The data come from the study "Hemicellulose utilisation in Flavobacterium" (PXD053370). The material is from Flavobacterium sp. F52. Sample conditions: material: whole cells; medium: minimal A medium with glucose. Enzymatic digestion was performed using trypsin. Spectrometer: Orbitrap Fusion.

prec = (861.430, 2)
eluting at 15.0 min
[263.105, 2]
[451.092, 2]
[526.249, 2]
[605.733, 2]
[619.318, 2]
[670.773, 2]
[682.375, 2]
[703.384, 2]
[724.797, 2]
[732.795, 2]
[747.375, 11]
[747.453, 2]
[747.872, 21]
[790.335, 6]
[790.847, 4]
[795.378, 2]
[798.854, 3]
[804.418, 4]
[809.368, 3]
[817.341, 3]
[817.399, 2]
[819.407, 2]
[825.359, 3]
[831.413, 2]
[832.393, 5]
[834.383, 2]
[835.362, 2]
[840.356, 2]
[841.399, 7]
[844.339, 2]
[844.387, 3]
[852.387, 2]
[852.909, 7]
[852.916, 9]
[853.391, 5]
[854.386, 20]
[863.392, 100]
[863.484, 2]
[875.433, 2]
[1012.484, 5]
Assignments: 703.384 [y6]; 875.433 [y8]; 1012.484 [y9]; 747.375 [y14(2+)]; 526.249 [b5]; 852.916 [parent-NH3(2+)]
First choice: DIPAEAIHGDKSQNAR, 90%
Modified residues: none
Elemental formula: C71H116N24O26
Order not fixed by the main ion series: D1-I2, P3-E5, A6-I7, G9-D10, K11-R16